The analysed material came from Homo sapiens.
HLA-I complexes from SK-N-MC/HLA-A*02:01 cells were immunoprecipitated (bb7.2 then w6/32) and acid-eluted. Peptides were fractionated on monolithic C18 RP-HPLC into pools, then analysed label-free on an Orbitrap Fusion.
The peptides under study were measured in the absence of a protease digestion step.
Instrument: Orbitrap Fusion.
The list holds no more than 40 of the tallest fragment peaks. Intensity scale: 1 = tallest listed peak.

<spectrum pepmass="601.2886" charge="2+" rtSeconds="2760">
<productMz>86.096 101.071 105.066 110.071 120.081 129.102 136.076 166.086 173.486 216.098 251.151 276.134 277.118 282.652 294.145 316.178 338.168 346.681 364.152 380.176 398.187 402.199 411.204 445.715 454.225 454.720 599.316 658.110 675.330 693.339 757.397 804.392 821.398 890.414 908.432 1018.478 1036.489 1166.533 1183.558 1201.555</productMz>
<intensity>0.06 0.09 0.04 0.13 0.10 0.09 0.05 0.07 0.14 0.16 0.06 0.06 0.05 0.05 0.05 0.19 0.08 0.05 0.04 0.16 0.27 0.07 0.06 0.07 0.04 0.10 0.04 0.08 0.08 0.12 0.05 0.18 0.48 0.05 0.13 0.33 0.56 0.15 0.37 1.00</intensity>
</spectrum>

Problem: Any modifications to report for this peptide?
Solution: Reportable modification: yes; oxidation on M3.

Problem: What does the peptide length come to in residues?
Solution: 10 amino acid residues.

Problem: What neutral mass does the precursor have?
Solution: Taking the proton mass 1.00728 off the m/z and then multiplying by 2 gives 1200.563 Da.

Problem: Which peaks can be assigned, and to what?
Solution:
mz,ion
1036.489,b9
821.398,b7
1018.478,b9-H2O
398.187,b3
804.392,y7
216.098,int. QS
380.176,b3-H2O
908.432,b8
110.071,imm H
693.339,b6
120.081,imm F
454.720,b8++
101.071,imm Q
675.330,b6-H2O
338.168,b6-H2O++
445.715,b8-H2O++
402.199,b7-H2O++
166.086,y1
86.096,imm L/I
411.204,b7++
276.134,y2-H2O
251.151,b2
294.145,y2
277.118,y2-NH3
890.414,b8-H2O
757.397,b7-CH4SO
364.152,y3-NH3

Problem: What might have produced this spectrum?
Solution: HIM(ox)PPTQSQF [secure]

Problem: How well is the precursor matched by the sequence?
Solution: Calc. m/z 601.2871, error +2.4 ppm.